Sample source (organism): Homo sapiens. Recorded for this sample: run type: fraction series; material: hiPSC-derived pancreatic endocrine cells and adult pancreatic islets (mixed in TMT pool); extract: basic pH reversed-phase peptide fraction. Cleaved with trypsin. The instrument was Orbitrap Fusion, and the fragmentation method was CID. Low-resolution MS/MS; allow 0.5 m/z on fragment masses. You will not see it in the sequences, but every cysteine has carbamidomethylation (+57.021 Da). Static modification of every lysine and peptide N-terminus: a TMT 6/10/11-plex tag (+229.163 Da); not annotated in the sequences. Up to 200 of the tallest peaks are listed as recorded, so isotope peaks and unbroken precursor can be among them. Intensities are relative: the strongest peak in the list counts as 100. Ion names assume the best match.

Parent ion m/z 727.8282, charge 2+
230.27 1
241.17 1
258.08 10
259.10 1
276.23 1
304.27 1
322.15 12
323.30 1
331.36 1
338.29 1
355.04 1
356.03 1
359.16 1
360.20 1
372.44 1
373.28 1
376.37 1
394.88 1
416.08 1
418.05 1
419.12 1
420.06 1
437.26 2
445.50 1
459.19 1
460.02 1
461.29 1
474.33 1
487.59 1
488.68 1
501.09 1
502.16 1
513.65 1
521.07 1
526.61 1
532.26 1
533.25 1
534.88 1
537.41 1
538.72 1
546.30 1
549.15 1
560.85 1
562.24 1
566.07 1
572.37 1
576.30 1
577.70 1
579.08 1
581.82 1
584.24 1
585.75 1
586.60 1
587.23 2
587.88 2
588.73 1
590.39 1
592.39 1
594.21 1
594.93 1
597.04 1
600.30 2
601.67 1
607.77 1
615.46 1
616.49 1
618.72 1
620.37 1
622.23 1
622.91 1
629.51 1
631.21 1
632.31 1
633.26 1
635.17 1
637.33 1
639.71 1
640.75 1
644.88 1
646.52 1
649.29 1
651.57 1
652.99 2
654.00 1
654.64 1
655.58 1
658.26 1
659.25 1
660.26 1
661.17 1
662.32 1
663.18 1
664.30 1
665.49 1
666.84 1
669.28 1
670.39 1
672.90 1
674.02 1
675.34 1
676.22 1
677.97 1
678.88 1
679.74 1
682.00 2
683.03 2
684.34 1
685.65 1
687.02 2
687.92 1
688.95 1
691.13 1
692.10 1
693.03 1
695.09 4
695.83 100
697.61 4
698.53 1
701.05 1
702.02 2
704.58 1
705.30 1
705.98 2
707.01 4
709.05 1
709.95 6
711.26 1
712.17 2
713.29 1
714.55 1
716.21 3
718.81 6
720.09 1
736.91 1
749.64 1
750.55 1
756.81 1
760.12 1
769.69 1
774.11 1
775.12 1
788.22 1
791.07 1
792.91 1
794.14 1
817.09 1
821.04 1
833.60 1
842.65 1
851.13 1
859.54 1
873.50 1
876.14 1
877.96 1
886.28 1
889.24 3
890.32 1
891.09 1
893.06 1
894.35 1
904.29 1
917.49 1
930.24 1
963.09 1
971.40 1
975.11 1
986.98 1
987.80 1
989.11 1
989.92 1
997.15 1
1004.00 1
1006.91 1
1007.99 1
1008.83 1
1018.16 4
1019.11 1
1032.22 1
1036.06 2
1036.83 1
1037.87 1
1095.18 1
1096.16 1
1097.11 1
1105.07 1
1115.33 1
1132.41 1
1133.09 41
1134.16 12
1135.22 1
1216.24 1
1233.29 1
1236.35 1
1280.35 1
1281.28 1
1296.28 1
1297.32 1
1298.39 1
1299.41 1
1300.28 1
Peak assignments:
- 322.15: y(2)
- 695.09: y(5)
- 718.81: prec-18^2
- 889.24: b(6)
- 890.32: b(6) M+1
- 1018.16: b(7)
- 1019.11: b(7) M+1
- 1133.09: b(8)
- 1134.16: b(8) M+1
Peptide: EGALCEEN[+0.9840]M[+15.9949]R
Confidence: high, 98%
Mods: deamidation on N8 and oxidation on M9
Elemental formula: C54[13C]4H96N15[15N]O23S2
Calculated monoisotopic mass: 1453.6380 Da
Error: +2.6 ppm
Explained intensity: 26%
Bonds covered: 4 of 9
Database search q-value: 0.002
Protein match: Elongation factor 2 (EEF2, P13639)
Protein's organism: Homo sapiens
Neutral mass: 1453.642 Da